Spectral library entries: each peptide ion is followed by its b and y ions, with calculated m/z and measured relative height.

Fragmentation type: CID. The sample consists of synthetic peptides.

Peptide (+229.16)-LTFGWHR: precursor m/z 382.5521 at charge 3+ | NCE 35
444.30=100% [b2]
312.18=84% [y2]
555.28=73% [y4]
278.14=59% [y4 2+]
648.39=54% [b4]
498.26=47% [y3]
591.37=34% [b3]
249.63=22% [y3 2+]
351.68=18% [y5 2+]
175.12=16% [y1]
156.59=12% [y2 2+]
343.25=12% [b1]
486.27=8% [b6 2+]
834.47=6% [b5]
702.35=4% [y5]
402.20=2% [y6 2+]

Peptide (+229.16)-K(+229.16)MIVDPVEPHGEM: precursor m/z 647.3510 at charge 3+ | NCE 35
523.33=100% [b5 2+]
685.91=70% [b8 2+]
570.23=25% [y5]
621.39=20% [b7 2+]
895.40=20% [y8]
555.25=14% [y10 2+]
571.85=11% [b6 2+]
896.00=10% [b12 2+]
734.44=9% [b9 2+]
416.28=8% [b3 2+]
1045.65=6% [b5]
465.81=4% [b4 2+]
802.97=4% [b10 2+]
359.74=3% [b2 2+]
473.18=3% [y4]
587.43=2% [b1]
699.28=2% [y6]
294.22=1% [b1 2+]
611.79=1% [y11 2+]
718.47=1% [b2]
831.55=1% [b3]
930.62=1% [b4]

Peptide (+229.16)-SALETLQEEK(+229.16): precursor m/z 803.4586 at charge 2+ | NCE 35
976.55=100% [y6]
630.37=86% [b4]
1105.59=61% [y7]
505.32=58% [y2]
731.41=57% [b5]
762.42=57% [y4]
875.50=52% [y5]
972.56=49% [b7]
1101.60=49% [b8]
376.28=47% [y1]
501.32=46% [b3]
1230.64=46% [b9]
634.36=44% [y3]
388.24=42% [b2]
844.50=39% [b6]
1218.68=36% [y8]
1289.71=24% [y9]
317.20=22% [b1]

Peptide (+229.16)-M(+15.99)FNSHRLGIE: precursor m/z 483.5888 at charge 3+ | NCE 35
651.35=100% [b9 2+]
594.81=62% [b8 2+]
587.35=24% [y5]
362.71=21% [y6 2+]
406.22=19% [y7 2+]
509.76=19% [b6 2+]
724.41=15% [y6]
638.32=14% [b3]
148.06=12% [y1]
725.35=10% [b4]
431.25=8% [y4]
566.30=8% [b7 2+]
811.44=8% [y7]
377.21=7% [b1]
431.71=7% [b5 2+]
524.27=5% [b2]
261.14=4% [y2]
318.17=2% [y3]

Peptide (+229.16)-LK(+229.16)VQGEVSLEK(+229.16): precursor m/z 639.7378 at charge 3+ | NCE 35
557.36=100% [b6 2+]
705.43=42% [y4]
606.89=40% [b7 2+]
618.40=37% [y3]
464.32=29% [b4 2+]
771.47=27% [b10 2+]
706.95=21% [b9 2+]
505.32=20% [y2]
650.41=20% [b8 2+]
804.50=18% [y5]
376.28=15% [y1]
492.83=15% [b5 2+]
787.98=11% [y10 2+]
990.57=11% [y7]
400.29=10% [b3 2+]
350.76=5% [b2 2+]
343.25=3% [b1]
609.35=3% [y9 2+]
927.64=3% [b4]
933.55=3% [y6]
1113.70=3% [b6]
1118.63=3% [y8]
799.58=2% [b3]
1217.69=2% [y9]
1299.80=2% [b8]
700.51=1% [b2]

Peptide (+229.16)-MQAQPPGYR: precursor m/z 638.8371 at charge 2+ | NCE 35
688.36=100% [b4]
589.31=49% [y5]
916.46=25% [y8]
489.27=22% [b2]
560.31=22% [b3]
788.40=19% [y7]
361.21=15% [b1]
1102.56=9% [b8]
717.37=7% [y6]
492.26=5% [y4]
785.42=3% [b5]
939.49=3% [b7]
338.18=1% [y2]
395.20=1% [y3]

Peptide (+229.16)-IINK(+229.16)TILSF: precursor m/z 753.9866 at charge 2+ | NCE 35
627.93=100% [b7 2+]
571.39=71% [b6 2+]
671.45=56% [b8 2+]
514.85=34% [b5 2+]
1164.72=15% [y8]
343.25=11% [b1]
1051.63=9% [y7]
464.32=8% [b4 2+]
570.38=8% [b3]
456.34=5% [b2]
937.59=4% [y6]
927.64=2% [b4]
1141.77=2% [b6]
1028.69=1% [b5]

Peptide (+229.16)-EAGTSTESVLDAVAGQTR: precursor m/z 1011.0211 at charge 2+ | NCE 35
702.39=100% [y7]
1319.65=66% [b11]
905.44=20% [b7]
1116.60=20% [y11]
992.47=16% [b8]
930.50=14% [y9]
817.42=12% [y8]
1091.54=12% [b9]
1662.83=12% [y17]
359.21=10% [b1]
1204.63=10% [b10]
532.28=9% [y5]
1346.69=9% [y13]
1245.64=8% [y12]
1489.76=8% [b13]
430.25=7% [b2]
588.32=7% [b4]
1390.69=7% [b12]
1433.72=7% [y14]
1591.79=7% [y16]
776.40=6% [b6]
461.25=5% [y4]
487.27=5% [b3]
631.35=5% [y6]
675.35=5% [b5]
1029.57=5% [y10]
1560.80=5% [b14]
515.29=3% [y10 2+]
1534.77=3% [y15]
1846.92=2% [b17]
1617.82=1% [b15]
1745.88=1% [b16]

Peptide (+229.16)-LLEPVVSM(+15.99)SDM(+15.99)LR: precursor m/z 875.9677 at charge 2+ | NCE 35
585.38=100% [b3]
1166.55=52% [y10]
456.34=27% [b2]
343.25=21% [b1]
1316.70=18% [b10]
435.24=15% [y3]
781.50=15% [b5]
1408.68=12% [y12]
1295.60=9% [y11]
880.57=6% [b6]
967.60=6% [b7]
970.43=6% [y8]
1576.82=3% [b12]

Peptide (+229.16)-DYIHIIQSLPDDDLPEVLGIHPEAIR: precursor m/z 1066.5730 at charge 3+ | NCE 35
722.39=100% [y6]
1330.75=95% [y12]
892.50=77% [y8]
1005.58=58% [y9]
934.49=55% [b14 2+]
984.57=55% [b6]
943.49=52% [y17 2+]
585.34=50% [y5]
871.49=50% [b5]
621.34=44% [b3]
758.40=40% [b4]
1307.19=40% [b21 2+]
877.94=35% [b13 2+]
1312.75=32% [b9]
556.82=31% [b7 2+]
1097.07=31% [b17 2+]
1885.97=31% [y17]
379.71=29% [b4 2+]
1238.66=29% [b20 2+]
1153.61=27% [b18 2+]
1182.12=27% [b19 2+]
837.45=26% [y15 2+]
1112.63=26% [b7]
835.48=21% [y7]
983.01=21% [b15 2+]
1047.53=21% [b16 2+]
436.25=19% [b5 2+]
600.33=19% [b8 2+]
665.88=18% [y12 2+]
820.43=18% [b12 2+]
1043.54=18% [y19 2+]
1104.65=18% [y10]
492.79=16% [b6 2+]
1000.03=16% [y18 2+]
1867.96=15% [b14]
508.26=13% [b2]
779.93=13% [y14 2+]
1233.69=13% [y11]
1443.83=13% [y13]
894.96=11% [y16 2+]
1164.12=11% [y21 2+]
1199.66=11% [b8]
1220.66=11% [y22 2+]
1524.83=11% [b11]
1754.88=11% [b13]
345.20=10% [b1]
705.40=10% [b10 2+]
762.92=10% [b11 2+]
1107.57=10% [y20 2+]
552.83=8% [y10 2+]
656.88=8% [b9 2+]
1420.24=8% [b23 2+]
1639.85=8% [b12]
1289.19=6% [y23 2+]
1355.72=6% [b22 2+]
1455.76=6% [b24 2+]
1558.86=6% [y14]
1788.91=6% [y16]
359.24=5% [y3]
488.28=5% [y4]
503.30=5% [y9 2+]
1345.73=5% [y24 2+]
1409.80=5% [b10]
446.75=3% [y8 2+]
617.35=3% [y11 2+]
1427.26=3% [y25 2+]
1673.89=3% [y15]
418.24=2% [y7 2+]

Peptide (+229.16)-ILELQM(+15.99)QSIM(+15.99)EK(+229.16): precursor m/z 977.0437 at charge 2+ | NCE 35
585.38=100% [b3]
698.46=67% [b4]
826.52=67% [b5]
852.47=67% [y5]
376.28=33% [y1]
1101.62=33% [b7]
1127.56=33% [y7]
1255.62=33% [y8]